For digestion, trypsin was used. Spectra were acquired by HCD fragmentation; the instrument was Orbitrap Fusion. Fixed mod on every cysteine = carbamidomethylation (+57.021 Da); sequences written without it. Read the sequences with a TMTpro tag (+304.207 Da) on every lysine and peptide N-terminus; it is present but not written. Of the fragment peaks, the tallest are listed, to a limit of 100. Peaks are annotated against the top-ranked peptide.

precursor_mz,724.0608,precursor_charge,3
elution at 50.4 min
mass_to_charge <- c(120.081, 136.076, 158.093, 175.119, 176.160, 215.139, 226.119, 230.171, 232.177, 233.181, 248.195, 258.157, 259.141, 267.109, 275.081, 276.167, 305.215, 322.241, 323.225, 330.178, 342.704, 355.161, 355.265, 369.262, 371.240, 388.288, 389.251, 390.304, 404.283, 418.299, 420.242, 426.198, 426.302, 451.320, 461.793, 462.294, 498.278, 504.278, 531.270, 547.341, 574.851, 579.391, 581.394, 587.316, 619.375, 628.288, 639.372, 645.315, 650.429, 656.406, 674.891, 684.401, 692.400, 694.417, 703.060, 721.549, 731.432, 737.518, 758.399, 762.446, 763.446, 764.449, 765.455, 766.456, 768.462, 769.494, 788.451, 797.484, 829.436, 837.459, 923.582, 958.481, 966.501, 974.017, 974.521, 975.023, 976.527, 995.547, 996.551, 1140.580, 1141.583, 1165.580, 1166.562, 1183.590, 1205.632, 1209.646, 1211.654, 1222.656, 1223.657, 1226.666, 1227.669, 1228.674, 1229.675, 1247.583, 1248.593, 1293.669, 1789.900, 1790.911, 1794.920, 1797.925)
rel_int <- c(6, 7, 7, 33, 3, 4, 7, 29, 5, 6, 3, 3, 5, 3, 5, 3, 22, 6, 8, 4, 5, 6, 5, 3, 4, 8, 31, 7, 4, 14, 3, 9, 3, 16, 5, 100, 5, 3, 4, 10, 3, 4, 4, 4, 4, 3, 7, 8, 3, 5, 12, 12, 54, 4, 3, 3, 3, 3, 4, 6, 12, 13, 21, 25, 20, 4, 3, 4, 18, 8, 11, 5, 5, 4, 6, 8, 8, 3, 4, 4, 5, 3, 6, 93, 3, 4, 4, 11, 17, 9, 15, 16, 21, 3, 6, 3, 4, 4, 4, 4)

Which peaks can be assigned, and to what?
mz,ion
175.119,y1+ +R
355.161,y5++
1247.583,y10+
737.518,b1+ +K
369.262,b1++
923.582,b3+ +AD
462.294,b3++
574.851,b5++ +PQ
639.372,b6++ +E
674.891,b7++ +A
731.432,b8++ +I
788.451,b9++ +N
158.093,y1-NH3+
258.157,y2-CH4SO+
371.240,y3-CH4SO+
531.270,y4-CH4SO+
645.315,y5-CH4SO+
758.399,y6-CH4SO+
829.436,y7-CH4SO+
958.481,y8-CH4SO+
1183.590,y10-CH4SO+
305.215,cleaved tag

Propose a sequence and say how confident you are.
KADPQEAINCLM[+15.9949]R - 99%

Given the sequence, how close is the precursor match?
Since the calculated m/z is 724.0583, the error works out to +3.4 ppm.

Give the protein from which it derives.
Alpha-soluble NSF attachment protein (Napa, P54921), residues 94 to 106.

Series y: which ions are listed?
y1, y5 and y10.

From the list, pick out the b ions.
b1, b3, b5, b6, b7, b8 and b9.